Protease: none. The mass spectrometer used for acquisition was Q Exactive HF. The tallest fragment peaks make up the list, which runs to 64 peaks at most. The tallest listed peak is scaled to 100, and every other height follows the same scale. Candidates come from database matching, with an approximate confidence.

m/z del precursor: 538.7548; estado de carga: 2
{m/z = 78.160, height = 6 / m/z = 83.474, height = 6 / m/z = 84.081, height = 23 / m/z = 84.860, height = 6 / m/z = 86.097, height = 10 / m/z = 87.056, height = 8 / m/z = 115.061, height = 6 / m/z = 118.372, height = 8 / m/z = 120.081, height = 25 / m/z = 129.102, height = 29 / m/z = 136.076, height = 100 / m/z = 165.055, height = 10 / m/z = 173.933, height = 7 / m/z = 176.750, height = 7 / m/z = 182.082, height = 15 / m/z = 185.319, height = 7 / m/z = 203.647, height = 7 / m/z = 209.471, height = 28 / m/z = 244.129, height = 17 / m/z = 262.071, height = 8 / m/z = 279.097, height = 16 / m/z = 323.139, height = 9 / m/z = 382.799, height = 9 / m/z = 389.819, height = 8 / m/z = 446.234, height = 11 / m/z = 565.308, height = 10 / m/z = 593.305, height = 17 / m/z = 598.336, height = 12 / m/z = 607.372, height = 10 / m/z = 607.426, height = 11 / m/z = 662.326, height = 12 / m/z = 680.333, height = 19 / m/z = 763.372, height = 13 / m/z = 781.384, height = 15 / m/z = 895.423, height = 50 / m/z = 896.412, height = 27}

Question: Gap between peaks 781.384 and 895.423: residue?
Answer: The observed gap, 114.039, agrees with the residue mass of asparagine (N), 114.043.

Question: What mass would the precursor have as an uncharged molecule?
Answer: The m/z less the proton mass (1.00728), all multiplied by 2, is 1075.495 Da.

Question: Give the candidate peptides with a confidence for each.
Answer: TRSTFSTNY
Match probability: 0.99
Runners-up: none

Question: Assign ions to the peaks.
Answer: 87.056 (Imm-N), 120.081 (Imm-F), 136.076 (Imm-Y), 182.082 (y1), 279.097 (y2-NH3), 446.234 (b4), 565.308 (a5), 593.305 (b5), 662.326 (b6-H2O), 680.333 (b6), 763.372 (b7-H2O), 781.384 (b7), 895.423 (b8)

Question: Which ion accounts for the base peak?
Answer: The peak at m/z 136.076 comes from Imm-Y, that is, the immonium ion of tyrosine.

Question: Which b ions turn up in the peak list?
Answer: b4, b5, b6, b7 and b8.

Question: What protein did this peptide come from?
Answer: Keratin, type I cytoskeletal 18 (KRT18, P05783), residues 5 to 13.